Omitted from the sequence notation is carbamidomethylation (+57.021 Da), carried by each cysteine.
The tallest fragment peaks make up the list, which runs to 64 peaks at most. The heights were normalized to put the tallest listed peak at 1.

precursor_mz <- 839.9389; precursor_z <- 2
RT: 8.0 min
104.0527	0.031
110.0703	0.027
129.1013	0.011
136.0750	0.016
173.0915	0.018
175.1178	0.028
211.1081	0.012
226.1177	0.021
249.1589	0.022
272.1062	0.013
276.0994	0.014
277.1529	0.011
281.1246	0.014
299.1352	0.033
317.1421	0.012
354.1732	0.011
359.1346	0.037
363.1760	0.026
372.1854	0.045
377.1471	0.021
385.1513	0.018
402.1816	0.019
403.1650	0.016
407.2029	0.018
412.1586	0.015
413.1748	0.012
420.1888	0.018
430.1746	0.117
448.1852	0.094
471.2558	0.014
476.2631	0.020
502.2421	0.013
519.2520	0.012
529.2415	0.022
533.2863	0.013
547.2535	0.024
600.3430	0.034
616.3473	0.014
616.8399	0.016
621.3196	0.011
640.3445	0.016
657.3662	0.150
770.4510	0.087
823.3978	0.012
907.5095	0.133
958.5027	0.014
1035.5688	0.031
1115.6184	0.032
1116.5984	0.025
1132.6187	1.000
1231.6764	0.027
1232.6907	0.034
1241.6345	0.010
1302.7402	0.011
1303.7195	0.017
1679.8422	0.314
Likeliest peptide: SGMTAVPQHLGPSLQR (prob. 0.99)
Precursor mass error: +0.7 ppm; Matched intensity: 70%; Neutral mass: 1677.863 Da; Residues the ladder does not order: S1-M3, P12-Q15
Peak identities: 104.0527 = imm. M | 110.0703 = imm. H | 173.0915 = internal-TA | 175.1178 = y1 | 226.1177 = internal-PQ | 276.0994 = b3 | 359.1346 = b4-H2O | 363.1760 = internal-PQH | 377.1471 = b4 | 420.1888 = a5 | 430.1746 = b5-H2O | 448.1852 = b5 | 476.2631 = internal-PQHL | 529.2415 = b6-H2O | 547.2535 = b6 | 600.3430 = y5 | 616.3473 = y11^2 | 640.3445 = y6-NH3 | 657.3662 = y6 | 770.4510 = y7 | 907.5095 = y8 | 1035.5688 = y9 | 1132.6187 = y10 | 1231.6764 = y11

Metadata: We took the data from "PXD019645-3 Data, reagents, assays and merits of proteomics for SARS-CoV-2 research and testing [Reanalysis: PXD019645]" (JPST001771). Sample details: material: cells. Proteolysis: trypsin. Data acquired on Orbitrap Fusion Lumos.